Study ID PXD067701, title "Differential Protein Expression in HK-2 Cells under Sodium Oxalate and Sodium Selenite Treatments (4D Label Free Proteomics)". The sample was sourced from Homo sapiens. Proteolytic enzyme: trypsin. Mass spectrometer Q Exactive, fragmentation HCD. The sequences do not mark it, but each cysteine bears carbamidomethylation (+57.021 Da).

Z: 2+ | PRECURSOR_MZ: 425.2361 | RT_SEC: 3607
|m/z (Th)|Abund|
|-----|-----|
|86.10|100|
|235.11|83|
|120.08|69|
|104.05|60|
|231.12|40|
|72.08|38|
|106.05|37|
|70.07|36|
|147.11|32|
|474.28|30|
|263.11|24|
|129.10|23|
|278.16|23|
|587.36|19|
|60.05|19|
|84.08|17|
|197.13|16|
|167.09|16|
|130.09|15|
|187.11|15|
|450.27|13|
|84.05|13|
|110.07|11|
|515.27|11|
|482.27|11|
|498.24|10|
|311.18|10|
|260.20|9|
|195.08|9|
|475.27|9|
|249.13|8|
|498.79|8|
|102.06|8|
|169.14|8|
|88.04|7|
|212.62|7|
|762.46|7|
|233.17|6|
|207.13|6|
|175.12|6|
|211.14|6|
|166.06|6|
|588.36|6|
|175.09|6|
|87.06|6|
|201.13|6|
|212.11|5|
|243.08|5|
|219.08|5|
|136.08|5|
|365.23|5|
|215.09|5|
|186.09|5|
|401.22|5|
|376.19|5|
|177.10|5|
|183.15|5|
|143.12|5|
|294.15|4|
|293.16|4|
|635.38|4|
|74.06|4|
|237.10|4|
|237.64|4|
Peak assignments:
86.10: imm. L/I
235.11: a2
120.08: imm. F
104.05: imm. M
72.08: imm. V
70.07: imm. P
147.11: y1
474.28: y4
263.11: b2
129.10: y1-H2O
278.16: y2
587.36: y5
84.08: imm. K-NH3
197.13: internal-PV
130.09: y1-NH3
169.14: internal-PV-CO
88.04: a1
211.14: internal-LP
376.19: b3
183.15: internal-LP-CO
237.64: y4²⁺
Top candidate: DFLPVMK - likely, 80%